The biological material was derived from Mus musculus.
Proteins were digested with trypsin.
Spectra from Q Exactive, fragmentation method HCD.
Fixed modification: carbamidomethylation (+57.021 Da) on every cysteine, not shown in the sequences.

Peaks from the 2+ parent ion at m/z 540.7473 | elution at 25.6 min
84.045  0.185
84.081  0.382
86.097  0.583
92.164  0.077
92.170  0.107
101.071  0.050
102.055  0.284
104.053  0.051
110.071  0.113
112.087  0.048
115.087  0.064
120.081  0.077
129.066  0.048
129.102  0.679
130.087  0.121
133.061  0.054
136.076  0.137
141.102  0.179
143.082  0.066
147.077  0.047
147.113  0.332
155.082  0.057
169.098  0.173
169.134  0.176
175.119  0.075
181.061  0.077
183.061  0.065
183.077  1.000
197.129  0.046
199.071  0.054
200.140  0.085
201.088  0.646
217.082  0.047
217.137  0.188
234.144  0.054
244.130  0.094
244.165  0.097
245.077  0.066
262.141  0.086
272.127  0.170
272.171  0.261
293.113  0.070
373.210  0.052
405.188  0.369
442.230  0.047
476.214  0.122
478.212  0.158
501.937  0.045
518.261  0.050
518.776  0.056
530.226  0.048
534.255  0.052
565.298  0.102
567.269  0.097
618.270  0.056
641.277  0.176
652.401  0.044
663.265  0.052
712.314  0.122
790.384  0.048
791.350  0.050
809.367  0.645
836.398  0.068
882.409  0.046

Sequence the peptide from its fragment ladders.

Precursor (2+) at m/z 540.7473: neutral mass 1079.480 Da.

In the y series, reading runs from the C-terminus and begins at water plus a proton (19.018):
y1 147.113: +128.095 = K
y2 262.141: +115.028 = D
y4 478.212: +216.071 = possibly D + T, or E + S (order not shown)
y5 641.277: +163.065 = Y
y6 712.314: +71.037 = A
y7 809.367: +97.053 = P
From the final y ion to the whole peptide (MH+): 271.12 = possibly D + R (order not shown)

Series: b; read from: N-terminus; start: a proton (1.007):
b2 201.088: +200.081 = possibly A + E (order not shown)
b3 272.127: +71.039 = A

What the steps support is [200.081 Da]APAY[216.071 Da]DK; they leave the rest open.

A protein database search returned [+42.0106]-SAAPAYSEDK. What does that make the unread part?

Gap 200.081 -> [+42.0106]-SA (200.080)
Gap 216.071 -> SE (216.075)
The whole peptide comes to 1079.477 Da, against 1079.480 measured.

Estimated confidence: 0.99
Marked peaks: 84.045: immonium E-H2O | 84.081: immonium K-NH3 | 102.055: a1 | 115.087: int(AA-CO) | 129.102: y1-H2O | 130.087: y1-NH3 | 136.076: immonium Y | 141.102: int(AP-CO) | 143.082: int(AA) | 147.113: y1 | 169.098: int(AP) | 183.077: b2-H2O | 199.071: int(SE-H2O) | 201.088: b2 | 217.082: int(SE) | 244.130: a3 | 245.077: int(ED) | 262.141: y2 | 272.127: b3 | 405.188: y7++ | 478.212: y4 | 641.277: y5 | 663.265: int(PAYSED) | 712.314: y6 | 791.350: y7-H2O | 809.367: y7